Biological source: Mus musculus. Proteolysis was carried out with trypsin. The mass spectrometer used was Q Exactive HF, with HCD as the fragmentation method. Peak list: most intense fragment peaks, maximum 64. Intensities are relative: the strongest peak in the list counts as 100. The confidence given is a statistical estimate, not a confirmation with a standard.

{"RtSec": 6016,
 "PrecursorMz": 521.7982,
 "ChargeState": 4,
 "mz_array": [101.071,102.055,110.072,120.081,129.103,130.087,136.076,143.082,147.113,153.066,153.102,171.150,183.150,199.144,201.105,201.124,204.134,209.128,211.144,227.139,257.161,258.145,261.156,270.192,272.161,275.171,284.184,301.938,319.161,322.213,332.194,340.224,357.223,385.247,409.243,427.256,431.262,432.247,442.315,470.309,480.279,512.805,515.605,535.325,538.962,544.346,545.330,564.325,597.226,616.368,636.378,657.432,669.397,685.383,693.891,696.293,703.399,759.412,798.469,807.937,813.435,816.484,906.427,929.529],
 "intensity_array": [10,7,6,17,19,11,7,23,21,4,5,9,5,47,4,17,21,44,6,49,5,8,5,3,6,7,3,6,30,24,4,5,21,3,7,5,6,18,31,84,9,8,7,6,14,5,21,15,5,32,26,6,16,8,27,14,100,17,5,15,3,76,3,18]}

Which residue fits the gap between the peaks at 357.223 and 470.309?
Delta = 113.086; match: leucine or isoleucine (L/I) (residue mass 113.084).

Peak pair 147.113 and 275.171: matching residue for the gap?
The gap equals 128.058 and corresponds to glutamine (Q), which has a residue mass of 128.059.

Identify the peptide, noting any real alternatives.
RLSLPMDIRLPQEFLQK (99%)

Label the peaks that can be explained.
101.07 Q immonium, 102.06 E immonium, 120.08 F immonium, 129.10 y(1)-H2O, 130.09 y(1)-NH3, 147.11 y(1), 257.16 y(2)-H2O, 258.15 y(2)-NH3, 270.19 b(2), 275.17 y(2), 284.18 b(5)^2, 357.22 b(3), 442.32 a(4), 470.31 b(4), 535.33 y(4), 538.96 y(13)^3, 636.38 y(10)^2, 685.38 y(11)-NH3^2, 693.89 y(11)^2, 759.41 y(12)^2, 807.94 y(13)^2, 813.44 b(7)

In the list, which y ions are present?
y1, y2, y4, y10, y11, y12 and y13.